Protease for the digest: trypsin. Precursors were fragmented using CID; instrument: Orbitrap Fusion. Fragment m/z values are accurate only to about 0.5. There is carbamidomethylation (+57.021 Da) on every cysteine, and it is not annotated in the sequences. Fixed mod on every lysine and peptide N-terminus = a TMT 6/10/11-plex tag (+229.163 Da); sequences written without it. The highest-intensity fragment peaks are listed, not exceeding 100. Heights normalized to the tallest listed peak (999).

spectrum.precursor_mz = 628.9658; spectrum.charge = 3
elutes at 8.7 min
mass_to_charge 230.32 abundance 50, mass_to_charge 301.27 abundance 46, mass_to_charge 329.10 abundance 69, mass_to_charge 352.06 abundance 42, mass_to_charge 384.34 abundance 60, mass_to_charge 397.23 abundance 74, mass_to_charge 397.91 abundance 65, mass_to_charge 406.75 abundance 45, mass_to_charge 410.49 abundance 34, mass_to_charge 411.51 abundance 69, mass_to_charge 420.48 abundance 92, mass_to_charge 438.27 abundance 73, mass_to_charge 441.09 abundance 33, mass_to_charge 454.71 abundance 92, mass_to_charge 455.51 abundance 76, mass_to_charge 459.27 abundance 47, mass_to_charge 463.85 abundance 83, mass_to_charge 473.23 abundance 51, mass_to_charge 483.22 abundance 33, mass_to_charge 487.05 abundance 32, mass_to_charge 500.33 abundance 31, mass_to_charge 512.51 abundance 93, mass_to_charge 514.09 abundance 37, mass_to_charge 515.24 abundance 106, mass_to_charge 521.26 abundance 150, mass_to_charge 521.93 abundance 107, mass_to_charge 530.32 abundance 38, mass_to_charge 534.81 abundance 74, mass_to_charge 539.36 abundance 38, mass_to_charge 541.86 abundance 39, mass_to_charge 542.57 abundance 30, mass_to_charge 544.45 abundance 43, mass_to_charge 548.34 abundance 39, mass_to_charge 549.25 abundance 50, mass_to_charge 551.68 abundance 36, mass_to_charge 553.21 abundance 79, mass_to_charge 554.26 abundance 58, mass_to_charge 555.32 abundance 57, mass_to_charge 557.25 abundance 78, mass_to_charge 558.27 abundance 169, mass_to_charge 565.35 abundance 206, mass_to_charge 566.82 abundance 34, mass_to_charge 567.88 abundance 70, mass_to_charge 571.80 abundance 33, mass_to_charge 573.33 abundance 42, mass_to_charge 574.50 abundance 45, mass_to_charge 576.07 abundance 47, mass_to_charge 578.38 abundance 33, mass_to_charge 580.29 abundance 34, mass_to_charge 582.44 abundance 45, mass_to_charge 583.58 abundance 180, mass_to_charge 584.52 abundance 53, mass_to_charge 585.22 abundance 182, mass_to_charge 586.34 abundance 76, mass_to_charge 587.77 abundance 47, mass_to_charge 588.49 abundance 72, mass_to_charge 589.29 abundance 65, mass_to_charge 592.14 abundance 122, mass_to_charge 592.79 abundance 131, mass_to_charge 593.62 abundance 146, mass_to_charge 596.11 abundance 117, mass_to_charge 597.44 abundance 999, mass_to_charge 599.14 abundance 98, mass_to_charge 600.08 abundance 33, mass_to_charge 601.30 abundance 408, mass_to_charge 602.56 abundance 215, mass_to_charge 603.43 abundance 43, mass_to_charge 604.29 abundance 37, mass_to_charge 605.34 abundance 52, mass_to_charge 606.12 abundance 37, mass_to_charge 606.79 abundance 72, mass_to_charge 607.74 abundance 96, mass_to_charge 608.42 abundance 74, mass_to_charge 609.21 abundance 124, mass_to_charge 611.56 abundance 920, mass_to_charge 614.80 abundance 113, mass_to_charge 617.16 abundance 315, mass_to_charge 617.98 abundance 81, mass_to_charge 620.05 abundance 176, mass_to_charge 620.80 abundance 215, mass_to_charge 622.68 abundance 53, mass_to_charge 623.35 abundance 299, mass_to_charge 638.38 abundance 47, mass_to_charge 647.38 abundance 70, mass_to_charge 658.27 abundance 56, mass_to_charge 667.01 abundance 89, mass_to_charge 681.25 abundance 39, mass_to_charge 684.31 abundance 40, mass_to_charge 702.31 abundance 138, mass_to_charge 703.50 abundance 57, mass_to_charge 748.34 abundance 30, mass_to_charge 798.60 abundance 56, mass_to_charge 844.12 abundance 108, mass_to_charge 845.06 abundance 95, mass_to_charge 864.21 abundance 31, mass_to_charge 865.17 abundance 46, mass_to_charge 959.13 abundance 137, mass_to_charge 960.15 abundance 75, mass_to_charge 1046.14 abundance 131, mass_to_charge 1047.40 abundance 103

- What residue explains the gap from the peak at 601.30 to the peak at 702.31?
  Subtraction gives 101.01, which matches the residue mass of threonine (T) (101.05).

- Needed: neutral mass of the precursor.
  1883.876 Da, calculated as (m/z − 1.00728) × 3.

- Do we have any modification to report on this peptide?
  Nope.

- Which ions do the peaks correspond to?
  681.25 → y5
844.12 → y6
959.13 → y7
1046.14 → y8
592.14 → y9²⁺
601.30 → b3
702.31 → b4
463.85 → b6²⁺
521.26 → b7²⁺
602.56 → b8²⁺
667.01 → b9²⁺
454.71 → b6-H2O²⁺
593.62 → b8-H2O²⁺
703.50 → b4 M+1
960.15 → y7 M+1

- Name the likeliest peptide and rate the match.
  AHYTHSDYQYSQR
Posterior probability: 0.99